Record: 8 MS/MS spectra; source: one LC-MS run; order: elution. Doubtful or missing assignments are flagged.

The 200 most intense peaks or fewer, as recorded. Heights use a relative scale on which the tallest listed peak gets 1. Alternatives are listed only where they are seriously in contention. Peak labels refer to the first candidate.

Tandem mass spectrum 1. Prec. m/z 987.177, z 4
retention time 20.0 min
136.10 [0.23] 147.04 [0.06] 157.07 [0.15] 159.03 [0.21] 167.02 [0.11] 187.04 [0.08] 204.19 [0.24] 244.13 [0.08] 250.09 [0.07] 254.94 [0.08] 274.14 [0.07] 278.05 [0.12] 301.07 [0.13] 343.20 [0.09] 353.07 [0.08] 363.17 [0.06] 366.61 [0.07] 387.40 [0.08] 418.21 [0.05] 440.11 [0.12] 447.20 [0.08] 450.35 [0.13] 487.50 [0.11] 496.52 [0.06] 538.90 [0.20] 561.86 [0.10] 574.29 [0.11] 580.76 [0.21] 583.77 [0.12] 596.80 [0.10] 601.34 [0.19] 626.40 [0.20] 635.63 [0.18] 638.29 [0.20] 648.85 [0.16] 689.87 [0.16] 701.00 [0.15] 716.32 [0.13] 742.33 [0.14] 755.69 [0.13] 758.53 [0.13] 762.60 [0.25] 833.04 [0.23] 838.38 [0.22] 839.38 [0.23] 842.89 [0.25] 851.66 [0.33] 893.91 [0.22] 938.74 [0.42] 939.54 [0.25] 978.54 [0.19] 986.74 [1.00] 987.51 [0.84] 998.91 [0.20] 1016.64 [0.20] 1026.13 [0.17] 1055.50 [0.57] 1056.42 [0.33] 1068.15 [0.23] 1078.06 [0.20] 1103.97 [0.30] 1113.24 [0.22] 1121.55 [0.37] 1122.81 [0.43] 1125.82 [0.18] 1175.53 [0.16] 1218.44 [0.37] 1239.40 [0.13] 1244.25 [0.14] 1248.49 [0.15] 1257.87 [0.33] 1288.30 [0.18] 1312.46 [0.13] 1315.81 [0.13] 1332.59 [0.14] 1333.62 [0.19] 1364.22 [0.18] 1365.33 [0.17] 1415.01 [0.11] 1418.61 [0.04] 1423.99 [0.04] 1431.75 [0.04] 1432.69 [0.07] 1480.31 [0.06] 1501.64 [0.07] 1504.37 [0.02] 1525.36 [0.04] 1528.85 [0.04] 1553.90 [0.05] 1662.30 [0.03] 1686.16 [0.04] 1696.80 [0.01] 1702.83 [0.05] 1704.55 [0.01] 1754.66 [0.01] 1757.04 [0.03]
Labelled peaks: 147.04 y1, 450.35 y4, 638.29 y6, 839.38 y8, 1055.50 y10, 1218.44 y11, 1332.59 y12, 1431.75 y13, 716.32 y13^2, 1702.83 y16, 1026.13 y20^2, 1113.24 y22^2, 758.53 b6, 1078.06 b22^2, 1121.55 b23^2, 1501.64 y14-NH3, 363.17 b3-NH3, 1528.85 b15-NH3, 838.38 b7-NH3 or b26^3, 851.66 y16^2 or b17-H2O^2, 938.74 b19-H2O^2 or y18^2, 136.10 immonium Y, 1056.42 y10 iso1
Peptide candidates:
* QNHSKYPAPSSSSSSSSSSSSSSPSSVNYSESNSTDSTK via the M+2 peak - 85%
* other - 15%
Molecular formula: C156H243N47O73 | Taxon: Mus musculus | Measured neutral mass: 3944.679 Da (M+2 peak)

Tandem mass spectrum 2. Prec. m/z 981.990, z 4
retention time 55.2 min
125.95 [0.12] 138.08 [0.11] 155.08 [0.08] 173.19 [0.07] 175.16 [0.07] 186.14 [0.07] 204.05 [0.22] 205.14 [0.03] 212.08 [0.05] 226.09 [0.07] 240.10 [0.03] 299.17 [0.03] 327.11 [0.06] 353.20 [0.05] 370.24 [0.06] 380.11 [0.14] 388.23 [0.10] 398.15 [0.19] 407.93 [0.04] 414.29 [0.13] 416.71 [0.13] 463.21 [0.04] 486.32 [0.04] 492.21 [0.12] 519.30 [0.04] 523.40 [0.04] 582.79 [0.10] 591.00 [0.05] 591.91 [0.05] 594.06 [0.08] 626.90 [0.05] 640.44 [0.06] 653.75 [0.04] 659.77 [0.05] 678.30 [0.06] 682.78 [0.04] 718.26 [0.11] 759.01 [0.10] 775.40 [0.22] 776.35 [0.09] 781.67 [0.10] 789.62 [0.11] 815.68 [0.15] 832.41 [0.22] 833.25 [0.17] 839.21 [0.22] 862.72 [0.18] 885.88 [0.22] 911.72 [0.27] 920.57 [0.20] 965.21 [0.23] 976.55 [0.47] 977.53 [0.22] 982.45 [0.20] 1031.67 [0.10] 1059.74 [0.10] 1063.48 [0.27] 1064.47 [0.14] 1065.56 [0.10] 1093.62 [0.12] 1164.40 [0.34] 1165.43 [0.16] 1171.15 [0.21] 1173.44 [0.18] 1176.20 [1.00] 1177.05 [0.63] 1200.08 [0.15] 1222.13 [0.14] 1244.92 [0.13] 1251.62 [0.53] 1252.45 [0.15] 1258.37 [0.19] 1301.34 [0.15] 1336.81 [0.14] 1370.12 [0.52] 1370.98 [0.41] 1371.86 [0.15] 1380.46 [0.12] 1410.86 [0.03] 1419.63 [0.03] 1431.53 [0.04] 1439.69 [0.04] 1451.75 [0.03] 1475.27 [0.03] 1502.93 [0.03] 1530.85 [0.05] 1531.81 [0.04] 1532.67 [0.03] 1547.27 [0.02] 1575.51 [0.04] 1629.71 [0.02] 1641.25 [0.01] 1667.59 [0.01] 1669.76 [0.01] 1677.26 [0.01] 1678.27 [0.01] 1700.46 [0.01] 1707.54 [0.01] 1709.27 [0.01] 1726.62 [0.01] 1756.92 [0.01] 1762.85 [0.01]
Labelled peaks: 226.09 y3^2, 832.41 y6, 416.71 y6^2, 1475.27 y24^2, 1575.51 y26^2, 976.55 b10, 582.79 b12^2, 1451.75 b15, 718.26 y5-NH3, 1419.63 y11-NH3, 186.14 b2-NH3, 1164.40 b12 or y18^2, 1244.92 b23^2 or b33-H2O^3, 977.53 b10 iso1
Peptide candidates:
* N[Deamidated]SSQGSVDLSMGLSSFISRRHLQLSFQEPHFYLR - 65%
* NSSQ[Deamidated]GSVDLSMGLSSFISRRHLQLSFQEPHFYLR - 15%
* other - 20%
Positional isomers that this scan does not fully resolve.
Measured neutral mass: 3923.931 Da

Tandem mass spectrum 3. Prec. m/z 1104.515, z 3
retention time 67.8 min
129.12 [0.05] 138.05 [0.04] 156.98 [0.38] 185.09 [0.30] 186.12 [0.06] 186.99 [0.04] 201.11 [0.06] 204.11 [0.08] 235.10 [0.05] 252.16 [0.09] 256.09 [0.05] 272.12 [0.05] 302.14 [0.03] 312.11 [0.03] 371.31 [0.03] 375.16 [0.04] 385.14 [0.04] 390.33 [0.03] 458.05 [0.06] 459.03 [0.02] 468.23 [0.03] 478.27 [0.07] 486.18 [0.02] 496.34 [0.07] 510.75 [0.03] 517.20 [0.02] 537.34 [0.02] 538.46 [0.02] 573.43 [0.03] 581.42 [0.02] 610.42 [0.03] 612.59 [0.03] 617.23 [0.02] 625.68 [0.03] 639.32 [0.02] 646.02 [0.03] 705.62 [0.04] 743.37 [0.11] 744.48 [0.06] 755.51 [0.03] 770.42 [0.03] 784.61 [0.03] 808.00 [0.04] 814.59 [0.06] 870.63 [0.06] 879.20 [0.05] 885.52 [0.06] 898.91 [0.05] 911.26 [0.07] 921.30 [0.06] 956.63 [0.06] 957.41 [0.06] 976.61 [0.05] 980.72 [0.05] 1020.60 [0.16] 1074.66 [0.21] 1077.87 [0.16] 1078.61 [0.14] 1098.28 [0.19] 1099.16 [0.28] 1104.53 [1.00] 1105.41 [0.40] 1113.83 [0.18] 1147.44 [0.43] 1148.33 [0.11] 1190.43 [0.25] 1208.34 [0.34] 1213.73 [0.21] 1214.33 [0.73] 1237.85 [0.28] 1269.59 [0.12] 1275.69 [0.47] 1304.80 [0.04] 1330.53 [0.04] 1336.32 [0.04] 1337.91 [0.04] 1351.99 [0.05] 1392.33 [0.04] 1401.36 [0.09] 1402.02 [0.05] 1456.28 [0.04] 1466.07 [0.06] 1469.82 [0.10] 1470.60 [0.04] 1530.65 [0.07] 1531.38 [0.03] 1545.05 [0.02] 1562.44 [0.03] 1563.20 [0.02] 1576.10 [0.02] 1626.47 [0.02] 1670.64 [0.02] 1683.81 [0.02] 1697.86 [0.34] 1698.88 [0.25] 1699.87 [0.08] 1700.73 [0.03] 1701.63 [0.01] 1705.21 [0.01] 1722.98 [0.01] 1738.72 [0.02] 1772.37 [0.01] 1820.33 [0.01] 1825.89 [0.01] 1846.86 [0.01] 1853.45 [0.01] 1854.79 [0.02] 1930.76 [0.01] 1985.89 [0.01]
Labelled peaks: 375.16 y3, 743.37 y7, 814.59 y8, 885.52 y9, 1402.02 y27^2, 1530.65 y29^2, 252.16 b2, 639.32 b5, 770.42 b6, 870.63 b16^2, 1214.33 b22^2, 156.98 y1-H2O, 235.10 b2-NH3, 1147.44 b21-H2O^2, 744.48 y7 iso1
Peptide candidates:
* NHEEEMLALRGQ[Deamidated]TGGDVNVEMDAAPGVDLSR - 20%
* NHEEEMLALRGQTGGDVNVEMDAAPGVDLSR via the M+1 peak - 10%
* NHEEEMLALRGQTGGDVN[Deamidated]VEMDAAPGVDLSR - 5%
* other - 65%
Measured neutral mass: 3310.523 Da

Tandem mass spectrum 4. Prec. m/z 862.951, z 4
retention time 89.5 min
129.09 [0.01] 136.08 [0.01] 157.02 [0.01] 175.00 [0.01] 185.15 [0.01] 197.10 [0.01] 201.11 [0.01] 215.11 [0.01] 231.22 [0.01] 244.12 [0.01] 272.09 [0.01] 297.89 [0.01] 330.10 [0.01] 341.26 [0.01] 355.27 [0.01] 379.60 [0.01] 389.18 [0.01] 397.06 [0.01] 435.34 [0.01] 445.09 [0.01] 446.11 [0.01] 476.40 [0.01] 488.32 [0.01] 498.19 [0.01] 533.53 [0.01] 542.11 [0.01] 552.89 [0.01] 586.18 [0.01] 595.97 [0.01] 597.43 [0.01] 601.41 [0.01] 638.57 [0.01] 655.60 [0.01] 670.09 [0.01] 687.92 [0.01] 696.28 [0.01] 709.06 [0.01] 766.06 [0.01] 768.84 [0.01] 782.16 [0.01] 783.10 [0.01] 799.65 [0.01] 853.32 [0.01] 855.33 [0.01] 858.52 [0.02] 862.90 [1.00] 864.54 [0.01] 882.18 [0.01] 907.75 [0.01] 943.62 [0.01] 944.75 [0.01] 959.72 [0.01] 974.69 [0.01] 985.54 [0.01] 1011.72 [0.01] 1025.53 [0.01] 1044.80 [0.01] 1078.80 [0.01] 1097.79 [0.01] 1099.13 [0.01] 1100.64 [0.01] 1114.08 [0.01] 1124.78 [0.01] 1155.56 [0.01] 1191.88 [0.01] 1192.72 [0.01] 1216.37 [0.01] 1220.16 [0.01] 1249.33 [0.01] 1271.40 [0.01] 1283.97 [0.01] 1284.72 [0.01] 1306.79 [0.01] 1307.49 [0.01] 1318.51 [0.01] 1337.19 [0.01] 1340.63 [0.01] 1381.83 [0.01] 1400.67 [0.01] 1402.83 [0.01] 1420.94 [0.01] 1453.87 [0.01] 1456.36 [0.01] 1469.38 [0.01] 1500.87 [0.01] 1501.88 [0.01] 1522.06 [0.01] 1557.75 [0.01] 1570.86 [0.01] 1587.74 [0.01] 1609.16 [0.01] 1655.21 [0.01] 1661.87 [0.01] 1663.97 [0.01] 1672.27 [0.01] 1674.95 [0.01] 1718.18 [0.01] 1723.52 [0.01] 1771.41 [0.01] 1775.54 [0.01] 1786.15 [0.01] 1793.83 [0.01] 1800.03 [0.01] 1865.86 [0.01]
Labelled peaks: 175.00 y1, 272.09 y2, 542.11 y4, 655.60 y5, 533.53 y9^2, 959.72 y17^2, 782.16 y21^3, 244.12 b2, 341.26 b3, 766.06 b13^2, 1587.74 b14, 943.62 b17^2, 1025.53 b18^2, 1099.13 b19^2, 1191.88 b21^2, 1283.97 b23^2, 1340.63 b24^2, 1453.87 b26^2, 157.02 y1-H2O, 1381.83 y12-NH3, 696.28 b6-H2O, 1400.67 b12-NH3, 1570.86 b14-NH3, 129.09 a1, 858.52 prec-H2O^4, 136.08 immonium Y
Peptide candidates:
* RSPN[Deamidated]EEYVEVGRLGPSDYFGEIALLLNRPR via the M+1 peak - 60%
* RSPNEEYVEVGRLGPSDYFGEIALLLNRPR via the M+2 peak - 25%
A deamidated peptide is hard to tell from a heavier isotope of the unmodified one.
Taxon: Mus musculus | Measured neutral mass: 3447.775 Da (M+1 peak)

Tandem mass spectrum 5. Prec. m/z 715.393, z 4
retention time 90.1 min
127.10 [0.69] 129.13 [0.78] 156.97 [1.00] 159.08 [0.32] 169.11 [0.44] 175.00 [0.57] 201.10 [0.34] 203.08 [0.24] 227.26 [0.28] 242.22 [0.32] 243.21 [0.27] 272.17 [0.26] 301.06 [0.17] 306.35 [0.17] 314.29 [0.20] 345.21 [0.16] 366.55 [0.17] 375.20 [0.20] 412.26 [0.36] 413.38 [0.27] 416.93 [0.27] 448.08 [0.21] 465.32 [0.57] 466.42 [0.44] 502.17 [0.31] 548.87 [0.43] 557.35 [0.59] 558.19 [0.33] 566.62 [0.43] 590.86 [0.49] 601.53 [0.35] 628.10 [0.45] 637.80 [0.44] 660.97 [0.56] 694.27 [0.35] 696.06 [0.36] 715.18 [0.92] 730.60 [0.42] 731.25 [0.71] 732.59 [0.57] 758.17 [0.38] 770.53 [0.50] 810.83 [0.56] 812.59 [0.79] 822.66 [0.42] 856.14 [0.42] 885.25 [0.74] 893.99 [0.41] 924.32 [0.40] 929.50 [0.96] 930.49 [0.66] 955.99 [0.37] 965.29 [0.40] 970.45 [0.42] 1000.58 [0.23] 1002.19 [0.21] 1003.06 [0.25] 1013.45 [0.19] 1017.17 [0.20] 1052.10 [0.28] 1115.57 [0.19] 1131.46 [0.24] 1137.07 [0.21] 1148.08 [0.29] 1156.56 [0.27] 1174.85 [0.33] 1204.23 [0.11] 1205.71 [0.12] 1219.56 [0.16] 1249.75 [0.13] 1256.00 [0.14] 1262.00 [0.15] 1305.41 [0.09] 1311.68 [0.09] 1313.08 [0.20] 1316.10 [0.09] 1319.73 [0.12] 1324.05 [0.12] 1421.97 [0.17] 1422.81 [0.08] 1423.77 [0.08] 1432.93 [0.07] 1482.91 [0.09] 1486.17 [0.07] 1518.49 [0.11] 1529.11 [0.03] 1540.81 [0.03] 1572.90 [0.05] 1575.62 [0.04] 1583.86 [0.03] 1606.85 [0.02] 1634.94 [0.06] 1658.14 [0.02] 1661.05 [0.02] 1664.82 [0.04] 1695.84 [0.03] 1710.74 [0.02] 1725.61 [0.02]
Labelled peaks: 175.00 y1, 557.35 y5, 628.10 y6, 416.93 y8^2, 929.50 y9, 465.32 y9^2, 1003.06 y17^2, 242.22 b2, 412.26 b4, 1000.58 b9, 502.17 b13^3, 965.29 b16^2, 1013.45 b17^2, 1115.57 b19^2, 1256.00 b22^2, 156.97 y1-H2O or b3^2, 930.49 y9 iso1
Peptide candidates:
* KLAVNMVPFPRLHFFMPGFAPLTAR via the M+1 peak - 99%
Molecular formula: C137H209N35O28S2 | Measured neutral mass: 2857.543 Da (M+1 peak)

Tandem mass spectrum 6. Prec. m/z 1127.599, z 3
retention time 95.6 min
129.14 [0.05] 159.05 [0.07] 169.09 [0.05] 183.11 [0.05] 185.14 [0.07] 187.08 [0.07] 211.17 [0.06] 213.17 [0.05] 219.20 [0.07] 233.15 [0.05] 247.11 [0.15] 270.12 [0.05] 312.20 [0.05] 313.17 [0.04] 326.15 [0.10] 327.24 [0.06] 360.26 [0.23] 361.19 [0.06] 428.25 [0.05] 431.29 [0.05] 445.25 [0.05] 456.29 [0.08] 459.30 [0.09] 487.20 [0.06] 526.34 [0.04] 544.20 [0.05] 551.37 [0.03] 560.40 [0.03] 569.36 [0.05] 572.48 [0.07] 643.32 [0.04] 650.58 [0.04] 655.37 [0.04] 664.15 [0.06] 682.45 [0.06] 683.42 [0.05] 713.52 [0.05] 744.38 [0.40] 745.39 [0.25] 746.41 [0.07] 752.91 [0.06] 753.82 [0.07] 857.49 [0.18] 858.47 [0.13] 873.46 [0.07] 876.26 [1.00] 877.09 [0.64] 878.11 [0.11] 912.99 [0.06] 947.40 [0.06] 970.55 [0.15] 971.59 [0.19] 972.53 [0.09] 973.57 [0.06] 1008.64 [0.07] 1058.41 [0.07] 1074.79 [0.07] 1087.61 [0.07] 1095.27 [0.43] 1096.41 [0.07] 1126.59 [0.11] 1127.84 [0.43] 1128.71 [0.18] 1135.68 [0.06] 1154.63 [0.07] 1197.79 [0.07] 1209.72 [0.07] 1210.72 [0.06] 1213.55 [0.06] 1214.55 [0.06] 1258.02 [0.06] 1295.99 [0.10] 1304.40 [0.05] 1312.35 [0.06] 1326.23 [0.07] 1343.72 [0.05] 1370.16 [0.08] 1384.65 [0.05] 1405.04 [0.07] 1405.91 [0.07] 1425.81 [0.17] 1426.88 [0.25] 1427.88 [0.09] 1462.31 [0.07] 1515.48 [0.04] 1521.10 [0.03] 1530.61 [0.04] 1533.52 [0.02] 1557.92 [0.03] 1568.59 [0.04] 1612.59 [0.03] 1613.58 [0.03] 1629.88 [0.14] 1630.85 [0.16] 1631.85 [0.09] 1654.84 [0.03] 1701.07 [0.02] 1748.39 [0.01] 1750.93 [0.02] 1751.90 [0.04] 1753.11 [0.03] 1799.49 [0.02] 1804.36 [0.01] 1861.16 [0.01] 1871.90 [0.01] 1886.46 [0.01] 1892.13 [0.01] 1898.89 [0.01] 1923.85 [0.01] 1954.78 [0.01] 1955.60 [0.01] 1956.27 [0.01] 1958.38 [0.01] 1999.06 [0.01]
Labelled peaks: 560.40 y5, 744.38 y7, 857.49 y8, 970.55 y9, 1425.81 y14, 713.52 y14^2, 1750.93 y17, 876.26 y17^2, 1312.35 y25^2, 247.11 b2, 360.26 b3, 459.30 b4, 572.48 b5, 643.32 b6, 1087.61 b10, 1343.72 b12, 1630.85 b15, 912.99 b17^2, 1209.72 y12-H2O, 219.20 a2, 431.29 a4, 361.19 b3 iso1, 745.39 y7 iso1, 1631.85 b15 iso1
Peptide candidates:
* VFLVIADSLQ[Deamidated]QKDGDPPMPTTGVILPSGNTLR - 80%
* VFLVIADSLQQ[Deamidated]KDGDPPMPTTGVILPSGNTLR - 10%
Positional isomers that this scan does not fully resolve.
Taxon: Mus musculus | Measured neutral mass: 3379.775 Da

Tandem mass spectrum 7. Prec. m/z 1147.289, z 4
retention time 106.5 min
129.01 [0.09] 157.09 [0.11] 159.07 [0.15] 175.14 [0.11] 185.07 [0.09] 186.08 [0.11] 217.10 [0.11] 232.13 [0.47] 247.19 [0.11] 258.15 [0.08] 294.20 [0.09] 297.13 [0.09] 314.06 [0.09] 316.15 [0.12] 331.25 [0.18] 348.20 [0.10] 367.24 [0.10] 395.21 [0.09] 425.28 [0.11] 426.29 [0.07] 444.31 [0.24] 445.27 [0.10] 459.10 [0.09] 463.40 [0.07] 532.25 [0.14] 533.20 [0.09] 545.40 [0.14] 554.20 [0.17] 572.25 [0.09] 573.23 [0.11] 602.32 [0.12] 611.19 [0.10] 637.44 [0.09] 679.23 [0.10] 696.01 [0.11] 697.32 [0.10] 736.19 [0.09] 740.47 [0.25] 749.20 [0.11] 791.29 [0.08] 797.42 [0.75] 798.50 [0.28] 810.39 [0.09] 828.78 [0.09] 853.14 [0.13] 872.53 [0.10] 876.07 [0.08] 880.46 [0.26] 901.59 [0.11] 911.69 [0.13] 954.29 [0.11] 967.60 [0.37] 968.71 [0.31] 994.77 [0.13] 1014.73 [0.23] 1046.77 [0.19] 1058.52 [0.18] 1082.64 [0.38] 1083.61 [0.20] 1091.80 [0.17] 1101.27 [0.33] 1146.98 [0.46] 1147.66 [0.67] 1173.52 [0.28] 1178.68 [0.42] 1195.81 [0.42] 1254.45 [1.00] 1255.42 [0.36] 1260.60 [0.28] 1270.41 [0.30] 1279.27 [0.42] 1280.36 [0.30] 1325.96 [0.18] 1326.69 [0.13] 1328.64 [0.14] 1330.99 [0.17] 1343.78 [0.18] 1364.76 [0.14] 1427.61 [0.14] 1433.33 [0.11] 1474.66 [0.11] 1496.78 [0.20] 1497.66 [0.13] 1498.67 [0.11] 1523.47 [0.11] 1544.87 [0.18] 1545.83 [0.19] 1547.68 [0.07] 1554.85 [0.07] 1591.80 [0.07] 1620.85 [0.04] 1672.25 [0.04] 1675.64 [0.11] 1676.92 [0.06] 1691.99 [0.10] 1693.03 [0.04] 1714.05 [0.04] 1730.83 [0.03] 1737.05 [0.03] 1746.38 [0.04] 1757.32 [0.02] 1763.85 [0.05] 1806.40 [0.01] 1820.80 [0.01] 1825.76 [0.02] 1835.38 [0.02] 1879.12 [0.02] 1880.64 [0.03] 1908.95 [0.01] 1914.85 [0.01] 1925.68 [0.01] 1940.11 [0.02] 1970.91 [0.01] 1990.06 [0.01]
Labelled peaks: 294.20 y2, 395.21 y3, 872.53 y7, 1058.52 y8, 1173.52 y9, 1260.60 y10, 1474.66 y12, 1178.68 y20^2, 696.01 b13^2, 1427.61 b26^2, 994.77 b27^3, 1763.85 b32^2, 129.01 y1-H2O, 1014.73 b18^2 or y17^2, 1279.27 y22^2 or b23^2, 159.07 immonium W
Peptide candidates:
* GLATFCLDKEALKDEYDDLSDLTPAQQETLSDWDSQFTFK via the M+2 peak - 90%
Molecular formula: C203H303N47O72S | Taxon: Mus musculus | Measured neutral mass: 4585.127 Da (M+2 peak)

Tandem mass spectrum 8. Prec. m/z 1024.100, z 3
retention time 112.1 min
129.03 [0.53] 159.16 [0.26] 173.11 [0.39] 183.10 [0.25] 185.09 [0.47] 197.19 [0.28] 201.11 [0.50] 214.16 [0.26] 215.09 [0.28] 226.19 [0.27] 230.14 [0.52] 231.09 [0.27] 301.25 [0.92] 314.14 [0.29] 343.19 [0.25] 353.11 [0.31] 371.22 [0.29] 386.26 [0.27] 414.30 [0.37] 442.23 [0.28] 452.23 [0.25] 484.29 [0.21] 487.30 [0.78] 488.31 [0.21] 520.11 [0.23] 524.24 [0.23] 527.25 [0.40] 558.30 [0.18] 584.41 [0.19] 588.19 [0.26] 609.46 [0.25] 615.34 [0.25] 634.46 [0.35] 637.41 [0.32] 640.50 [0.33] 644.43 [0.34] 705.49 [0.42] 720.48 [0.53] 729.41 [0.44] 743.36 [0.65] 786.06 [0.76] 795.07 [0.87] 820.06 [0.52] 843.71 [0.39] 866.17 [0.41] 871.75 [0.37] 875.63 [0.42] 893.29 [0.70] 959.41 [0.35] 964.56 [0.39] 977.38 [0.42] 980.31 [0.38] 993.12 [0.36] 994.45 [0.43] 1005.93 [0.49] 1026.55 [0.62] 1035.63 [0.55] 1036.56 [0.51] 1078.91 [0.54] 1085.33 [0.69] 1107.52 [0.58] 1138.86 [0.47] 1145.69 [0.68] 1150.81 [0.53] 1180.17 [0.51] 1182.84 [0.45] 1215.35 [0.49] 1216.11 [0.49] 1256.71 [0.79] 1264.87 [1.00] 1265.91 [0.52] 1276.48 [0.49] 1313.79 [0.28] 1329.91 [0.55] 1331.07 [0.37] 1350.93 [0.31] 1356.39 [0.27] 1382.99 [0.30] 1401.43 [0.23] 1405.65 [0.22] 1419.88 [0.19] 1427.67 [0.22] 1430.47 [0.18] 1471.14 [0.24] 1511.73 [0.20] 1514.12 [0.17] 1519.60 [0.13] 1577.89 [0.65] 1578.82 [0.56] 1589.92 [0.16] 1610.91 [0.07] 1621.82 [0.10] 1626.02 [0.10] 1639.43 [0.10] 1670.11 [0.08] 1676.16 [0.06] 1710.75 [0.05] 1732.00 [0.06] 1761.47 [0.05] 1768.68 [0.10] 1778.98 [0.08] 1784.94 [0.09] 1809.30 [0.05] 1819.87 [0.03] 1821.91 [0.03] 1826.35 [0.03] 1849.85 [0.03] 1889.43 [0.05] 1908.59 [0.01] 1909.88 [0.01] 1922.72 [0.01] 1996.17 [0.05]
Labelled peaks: 520.11 y6, 414.30 y9^2, 1085.33 y13, 615.34 y15^2, 1430.47 y18, 866.17 y21^2, 343.19 b6, 487.30 b8, 588.19 b9, 964.56 b24^2, 993.12 b25^2, 729.41 b28^3, 1150.81 b30^2, 1909.88 b24-H2O, 488.31 b8 iso1
Peptide candidates:
* GGGGGGGSTYGSGGRSSGSRGSGSGSGGGGYSSGGGSR via the M+1 peak - 25%
* other - 75%
Measured neutral mass: 3069.278 Da (M+1 peak)

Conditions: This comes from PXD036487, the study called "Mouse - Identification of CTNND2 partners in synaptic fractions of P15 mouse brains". Sample from Mus musculus. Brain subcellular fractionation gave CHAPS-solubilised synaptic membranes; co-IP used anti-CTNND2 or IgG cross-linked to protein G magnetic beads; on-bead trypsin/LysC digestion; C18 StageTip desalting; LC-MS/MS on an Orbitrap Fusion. Conditions of this sample: strain: Swiss; material: brain synaptic membrane fraction; time: postnatal day 15. Protein cleavage by trypsin. Peptides were fragmented with HCD and the spectra were recorded on Orbitrap Fusion. Expect fragment mass errors of up to 0.5 m/z.